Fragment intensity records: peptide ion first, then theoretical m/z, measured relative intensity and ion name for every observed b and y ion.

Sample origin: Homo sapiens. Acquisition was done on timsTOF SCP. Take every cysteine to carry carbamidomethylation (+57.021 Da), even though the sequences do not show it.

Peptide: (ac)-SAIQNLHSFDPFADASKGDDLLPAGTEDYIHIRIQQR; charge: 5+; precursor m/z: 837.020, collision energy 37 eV
    mz=556.273 int=94 b5+
    mz=613.859 int=80 y9++
    mz=626.801 int=72 b11++
    mz=669.357 int=23 b6+
    mz=671.373 int=71 y10++
    mz=793.368 int=56 b14++
    mz=806.416 int=17 b7+
    mz=814.929 int=86 y13++
    mz=850.447 int=80 y14++
    mz=898.974 int=79 y15++
    mz=964.961 int=63 b18++
    mz=1040.516 int=61 b9+
    mz=1079.987 int=100 b20++

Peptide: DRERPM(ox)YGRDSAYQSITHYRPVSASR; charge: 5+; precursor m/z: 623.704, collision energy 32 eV
    mz=536.786 int=80 y9++
    mz=557.279 int=57 b4+
    mz=587.310 int=100 y10++
    mz=616.341 int=41 y6+
    mz=687.368 int=72 y12++
    mz=751.397 int=86 y13++
    mz=871.389 int=82 b14++
    mz=911.963 int=57 y16++

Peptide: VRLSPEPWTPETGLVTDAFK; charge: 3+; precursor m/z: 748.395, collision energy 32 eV
    mz=294.181 int=54 y2+
    mz=390.224 int=89 b7++
    mz=483.264 int=88 b8++
    mz=533.788 int=78 b9++
    mz=581.293 int=64 y5+
    mz=582.314 int=81 b10++
    mz=589.309 int=70 y11++
    mz=639.832 int=87 y12++
    mz=680.361 int=42 y6+
    mz=682.388 int=69 b6+
    mz=697.359 int=86 b12++
    mz=725.870 int=100 b13++
    mz=779.441 int=34 b7+
    mz=793.445 int=6 y7+
    mz=850.467 int=27 y8+
    mz=951.515 int=15 y9+
    mz=965.520 int=85 b8+
    mz=975.502 int=79 b18++
    mz=1066.568 int=45 b9+
    mz=1177.610 int=64 y11+

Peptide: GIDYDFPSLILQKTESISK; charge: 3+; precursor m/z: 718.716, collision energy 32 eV
    mz=286.140 int=100 b3+
    mz=434.261 int=43 y4+
    mz=449.203 int=16 b4+
    mz=563.304 int=41 y5+
    mz=564.230 int=32 b5+
    mz=573.840 int=6 y10++
    mz=673.898 int=79 y12++
    mz=711.298 int=60 b6+
    mz=722.424 int=69 y13++
    mz=795.959 int=71 y14++
    mz=853.472 int=72 y15++
    mz=992.517 int=68 y17++

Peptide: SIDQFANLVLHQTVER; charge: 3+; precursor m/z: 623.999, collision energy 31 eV
    mz=316.150 int=45 b3+
    mz=441.743 int=56 y7++
    mz=444.209 int=63 b4+
    mz=491.277 int=63 y8++
    mz=504.278 int=50 y4+
    mz=547.819 int=71 y9++
    mz=591.277 int=45 b5+
    mz=604.841 int=88 y10++
    mz=632.336 int=81 y5+
    mz=640.359 int=78 y11++
    mz=662.314 int=95 b6+
    mz=683.859 int=63 b12++
    mz=713.894 int=55 y12++
    mz=769.395 int=38 y6+
    mz=777.923 int=92 y13++
    mz=835.436 int=100 y14++
    mz=882.479 int=43 y7+
    mz=981.548 int=40 y8+
    mz=1094.632 int=46 y9+
    mz=1208.675 int=21 y10+
    mz=1426.780 int=20 y12+

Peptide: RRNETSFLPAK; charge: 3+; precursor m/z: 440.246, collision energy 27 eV
    mz=278.651 int=36 b4++
    mz=313.210 int=17 b2+
    mz=315.203 int=17 y3+
    mz=329.175 int=27 b5++
    mz=372.691 int=31 b6++
    mz=446.225 int=100 b7++
    mz=502.767 int=55 b8++
    mz=503.764 int=35 y9++
    mz=551.294 int=37 b9++
    mz=586.812 int=34 b10++
    mz=891.443 int=20 b7+
    mz=1004.527 int=16 b8+
    mz=1006.520 int=16 y9+

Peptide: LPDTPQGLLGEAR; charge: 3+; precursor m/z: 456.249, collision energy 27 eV
    mz=329.698 int=63 y6++
    mz=545.304 int=100 y5+
    mz=627.328 int=53 y12++
    mz=652.330 int=43 b6+
    mz=709.352 int=41 b7+

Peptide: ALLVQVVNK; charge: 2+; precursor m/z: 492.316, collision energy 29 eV
    mz=298.213 int=69 b3+
    mz=360.224 int=89 y3+
    mz=459.293 int=87 y4+
    mz=587.351 int=100 y5+
    mz=686.420 int=79 y6+
    mz=799.504 int=67 y7+